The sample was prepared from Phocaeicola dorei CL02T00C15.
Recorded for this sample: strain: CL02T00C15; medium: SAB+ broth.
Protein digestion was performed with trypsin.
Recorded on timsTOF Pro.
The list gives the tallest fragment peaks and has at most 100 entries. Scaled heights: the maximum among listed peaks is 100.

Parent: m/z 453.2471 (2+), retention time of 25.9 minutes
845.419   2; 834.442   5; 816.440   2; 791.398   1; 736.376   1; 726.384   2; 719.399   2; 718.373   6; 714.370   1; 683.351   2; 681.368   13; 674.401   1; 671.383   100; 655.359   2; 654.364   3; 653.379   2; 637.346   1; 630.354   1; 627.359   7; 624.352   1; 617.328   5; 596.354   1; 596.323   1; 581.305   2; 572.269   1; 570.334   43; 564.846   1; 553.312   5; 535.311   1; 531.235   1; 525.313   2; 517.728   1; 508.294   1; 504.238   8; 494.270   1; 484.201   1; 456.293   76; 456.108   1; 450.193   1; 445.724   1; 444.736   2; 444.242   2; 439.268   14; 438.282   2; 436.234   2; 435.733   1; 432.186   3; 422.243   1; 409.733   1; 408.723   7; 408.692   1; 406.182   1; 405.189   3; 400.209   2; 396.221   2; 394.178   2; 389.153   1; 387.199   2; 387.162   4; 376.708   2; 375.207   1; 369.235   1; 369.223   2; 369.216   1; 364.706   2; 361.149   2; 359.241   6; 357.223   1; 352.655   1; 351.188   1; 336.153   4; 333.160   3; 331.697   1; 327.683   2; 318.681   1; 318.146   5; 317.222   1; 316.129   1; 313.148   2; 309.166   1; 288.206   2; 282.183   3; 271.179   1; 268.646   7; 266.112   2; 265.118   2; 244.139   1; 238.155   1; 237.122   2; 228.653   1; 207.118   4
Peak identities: 228.653 y4++ | 237.122 int(YT-CO) | 265.118 int(YT) | 271.179 y2-NH3 | 282.183 int(PAL) | 288.206 y2 | 313.148 int(TNP) | 318.146 b3-H2O | 327.683 y6-NH3++ | 336.153 b3 | 359.241 y3 | 396.221 int(NPAL) | 408.723 y7-H2O++ | 432.186 b4-H2O | 438.282 y4-H2O | 439.268 y4-NH3 | 444.242 precursor-H2O++ | 444.736 precursor-NH3++ | 450.193 b4 | 456.293 y4 | 553.312 y5-NH3 | 570.334 y5 | 653.379 y6-H2O | 654.364 y6-NH3 | 671.383 y6 | 816.440 y7-H2O | 834.442 y7
Candidate peptides:
1. AYTNPALR (0.99)
Modified residues: none; Explained intensity: 69%; Bonds covered: 6 of 7; Order not shown by the fragments: L7-R8